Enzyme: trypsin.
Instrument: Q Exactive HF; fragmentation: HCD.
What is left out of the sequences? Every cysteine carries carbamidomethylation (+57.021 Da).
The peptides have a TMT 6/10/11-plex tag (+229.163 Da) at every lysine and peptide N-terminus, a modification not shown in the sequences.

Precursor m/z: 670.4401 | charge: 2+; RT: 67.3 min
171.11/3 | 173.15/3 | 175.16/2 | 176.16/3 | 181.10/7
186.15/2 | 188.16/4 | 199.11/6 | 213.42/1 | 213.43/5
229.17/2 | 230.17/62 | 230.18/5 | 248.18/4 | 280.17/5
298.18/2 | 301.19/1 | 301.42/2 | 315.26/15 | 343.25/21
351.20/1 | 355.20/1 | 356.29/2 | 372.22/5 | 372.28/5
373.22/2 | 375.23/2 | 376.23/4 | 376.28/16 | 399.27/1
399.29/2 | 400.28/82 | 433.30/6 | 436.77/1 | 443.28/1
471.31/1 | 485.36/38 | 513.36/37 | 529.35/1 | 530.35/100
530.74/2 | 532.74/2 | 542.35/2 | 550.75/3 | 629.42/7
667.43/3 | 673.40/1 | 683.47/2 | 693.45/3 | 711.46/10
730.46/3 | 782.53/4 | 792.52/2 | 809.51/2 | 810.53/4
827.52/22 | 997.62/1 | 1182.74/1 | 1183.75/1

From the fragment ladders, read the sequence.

From precursor m/z 670.4401 and charge 2+, the neutral mass comes to 1338.866 Da.

The y ions, taken from the C-terminus, build up from water plus a proton (19.018):
y1 376.28: +357.26 = K(+229.16)
y2 433.30: +57.02 = G
y3 530.35: +97.05 = P
y4 629.42: +99.07 = V
y5 730.46: +101.04 = T
y6 827.52: +97.06 = P
y8 997.62: +170.10 = a mass that would fit A + V, or G + L/I
MH+ - last y ion: 342.25 = L/I with the terminal +229.16

b ladder, starting at 1.007 for a proton, read from the N-terminus:
b1 343.25: +342.24 = L/I with the terminal +229.16
b2 400.28: +57.03 = G
b3 513.36: +113.08 = L/I
b5 711.46: +198.10 = a mass that would fit P + T
b6 810.53: +99.07 = V
(MH+ - H2O) less the final b ion: 511.33 = residues left unassigned

Assigned peptide LGIPTVPGK, theoretical mass 1338.864 Da. Caveat: nothing in these steps tells L from I.

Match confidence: secure
Annotated peaks: internal GI at 171.11 | internal PT-H2O at 181.10 | internal PT at 199.11 | tag ion at 230.17 | internal PTV-H2O at 280.17 | internal PTV at 298.18 | a1 at 315.26 | b1 at 343.25 | internal TVPG at 355.20 | a2 at 372.28 | y1 at 376.28 | b2 at 400.28 | y2 at 433.30 | a3 at 485.36 | b3 at 513.36 | y3 at 530.35 | y4 at 629.42 | a5 at 683.47 | b5-H2O at 693.45 | b5 at 711.46 | y5 at 730.46 | a6 at 782.53 | b6-H2O at 792.52 | y6-H2O at 809.51 | b6 at 810.53 | y6 at 827.52 | y8 at 997.62